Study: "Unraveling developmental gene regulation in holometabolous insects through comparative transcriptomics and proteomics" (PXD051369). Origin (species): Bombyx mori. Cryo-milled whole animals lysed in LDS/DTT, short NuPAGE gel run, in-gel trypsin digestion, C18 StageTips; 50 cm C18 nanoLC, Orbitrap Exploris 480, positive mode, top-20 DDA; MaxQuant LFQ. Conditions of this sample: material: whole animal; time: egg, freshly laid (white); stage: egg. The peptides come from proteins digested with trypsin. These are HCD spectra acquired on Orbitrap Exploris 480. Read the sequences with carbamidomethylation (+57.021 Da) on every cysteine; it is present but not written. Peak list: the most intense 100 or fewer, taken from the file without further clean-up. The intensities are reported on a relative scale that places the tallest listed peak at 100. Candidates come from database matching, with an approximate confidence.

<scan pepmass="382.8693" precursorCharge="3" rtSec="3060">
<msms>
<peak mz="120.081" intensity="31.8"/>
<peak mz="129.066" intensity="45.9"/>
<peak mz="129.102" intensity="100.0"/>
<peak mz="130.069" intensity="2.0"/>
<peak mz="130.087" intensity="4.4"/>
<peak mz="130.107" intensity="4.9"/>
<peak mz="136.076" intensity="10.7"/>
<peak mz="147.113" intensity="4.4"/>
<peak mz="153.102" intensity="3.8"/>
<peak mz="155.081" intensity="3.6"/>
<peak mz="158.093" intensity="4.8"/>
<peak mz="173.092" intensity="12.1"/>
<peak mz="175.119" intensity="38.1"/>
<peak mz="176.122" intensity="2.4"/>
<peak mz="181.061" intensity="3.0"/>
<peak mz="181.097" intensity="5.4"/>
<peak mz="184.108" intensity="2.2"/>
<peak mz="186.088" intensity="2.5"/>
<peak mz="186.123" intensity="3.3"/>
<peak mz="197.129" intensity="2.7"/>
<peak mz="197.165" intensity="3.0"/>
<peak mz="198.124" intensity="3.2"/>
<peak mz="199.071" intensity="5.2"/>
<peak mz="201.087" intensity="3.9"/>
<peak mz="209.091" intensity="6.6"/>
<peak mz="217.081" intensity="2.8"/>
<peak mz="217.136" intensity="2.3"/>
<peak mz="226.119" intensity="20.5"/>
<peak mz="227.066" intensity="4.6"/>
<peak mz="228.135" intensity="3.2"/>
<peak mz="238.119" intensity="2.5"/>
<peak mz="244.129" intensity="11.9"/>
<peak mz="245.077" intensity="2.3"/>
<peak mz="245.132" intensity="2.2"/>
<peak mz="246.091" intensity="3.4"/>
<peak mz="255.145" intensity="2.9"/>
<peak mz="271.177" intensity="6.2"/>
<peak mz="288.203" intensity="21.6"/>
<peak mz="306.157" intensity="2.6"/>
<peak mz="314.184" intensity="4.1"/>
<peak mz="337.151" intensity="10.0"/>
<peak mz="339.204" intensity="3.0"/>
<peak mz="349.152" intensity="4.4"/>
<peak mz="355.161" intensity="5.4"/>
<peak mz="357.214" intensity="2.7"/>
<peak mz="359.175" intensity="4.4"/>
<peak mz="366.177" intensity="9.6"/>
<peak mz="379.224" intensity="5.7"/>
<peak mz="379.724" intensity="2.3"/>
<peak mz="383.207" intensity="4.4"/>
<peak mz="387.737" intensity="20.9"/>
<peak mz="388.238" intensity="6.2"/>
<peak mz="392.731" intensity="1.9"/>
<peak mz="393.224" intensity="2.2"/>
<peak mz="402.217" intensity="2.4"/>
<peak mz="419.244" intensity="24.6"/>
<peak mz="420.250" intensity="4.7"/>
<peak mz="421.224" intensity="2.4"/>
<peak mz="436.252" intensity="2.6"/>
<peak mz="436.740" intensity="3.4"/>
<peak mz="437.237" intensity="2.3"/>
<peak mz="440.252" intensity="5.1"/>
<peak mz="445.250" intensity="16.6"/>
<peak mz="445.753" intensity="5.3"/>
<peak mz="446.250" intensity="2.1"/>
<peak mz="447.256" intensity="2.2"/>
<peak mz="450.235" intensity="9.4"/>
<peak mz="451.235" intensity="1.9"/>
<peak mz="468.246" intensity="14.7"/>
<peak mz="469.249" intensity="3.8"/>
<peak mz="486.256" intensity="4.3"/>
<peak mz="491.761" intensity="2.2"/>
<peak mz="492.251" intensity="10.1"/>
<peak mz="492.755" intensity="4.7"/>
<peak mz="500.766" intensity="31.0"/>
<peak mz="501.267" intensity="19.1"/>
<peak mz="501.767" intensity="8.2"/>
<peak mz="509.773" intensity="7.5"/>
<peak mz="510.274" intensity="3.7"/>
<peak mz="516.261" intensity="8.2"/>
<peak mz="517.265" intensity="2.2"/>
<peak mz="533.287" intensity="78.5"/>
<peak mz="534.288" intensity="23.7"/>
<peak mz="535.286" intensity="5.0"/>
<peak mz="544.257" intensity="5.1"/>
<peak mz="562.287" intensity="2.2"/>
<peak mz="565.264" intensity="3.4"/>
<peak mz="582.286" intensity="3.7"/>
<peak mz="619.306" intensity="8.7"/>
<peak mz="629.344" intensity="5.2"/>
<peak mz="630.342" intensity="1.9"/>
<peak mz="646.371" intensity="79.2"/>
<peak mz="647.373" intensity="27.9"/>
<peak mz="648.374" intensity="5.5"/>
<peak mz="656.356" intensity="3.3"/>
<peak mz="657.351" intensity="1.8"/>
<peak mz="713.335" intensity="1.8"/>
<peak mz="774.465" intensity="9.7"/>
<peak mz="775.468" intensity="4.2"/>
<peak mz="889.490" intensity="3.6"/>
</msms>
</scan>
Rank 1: GAEDKLNMIR, 99%
PTMs: none
Mass error: -0.2 ppm
Intensity explained: 61%
Bond coverage: 8 of 9
From protein: 14-3-3 protein epsilon (778465, Q1HPT4)
Position in protein: 77-86
Protein's organism: Bombyx mori
Observed mass: 1145.586 Da
Stretches of unproven order: G1-A2
Fragment matches: y1 at 175.119 | y2 at 288.203 | y3 at 419.244 | y4 at 533.287 | y5 at 646.371 | y6 at 774.465 | y6^2 at 387.737 | y7 at 889.490 | y7^2 at 445.250 | y8^2 at 509.773 | b2 at 129.066 | y1-NH3 at 158.093 | y2-NH3 at 271.177 | y3-NH3 at 402.217 | y4-NH3 at 516.261 | y5-NH3 at 629.344 | y6-NH3^2 at 379.224 | y7-NH3^2 at 436.740 | y8-H2O^2 at 500.766 | int(AE-CO) at 173.092 | int(AE) at 201.087 | int(ED-CO) at 217.081 | int(MI-CO) at 217.136 | int(ED-H2O) at 227.066 | int(LN) at 228.135 | int(DK) at 244.129 | int(ED) at 245.077 | int(MI) at 245.132 | int(NM) at 246.091 | int(DKL) at 357.214 | int(LNM) at 359.175 | int(EDKL) at 486.256 | b2 13C at 130.069 | y1 13C at 176.122 | y6-NH3^2 13C at 379.724 | y6^2 13C at 388.238 | y3 13C at 420.250 | y7^2 13C at 445.753 | y8-H2O^2 13C at 501.267 | y8-H2O^2 13C2 at 501.767 | y8^2 13C at 510.274 | y4-NH3 13C at 517.265 | y4 13C at 534.288 | y5-NH3 13C at 630.342 | y5 13C at 647.373 | y5 13C2 at 648.374 | y6 13C at 775.468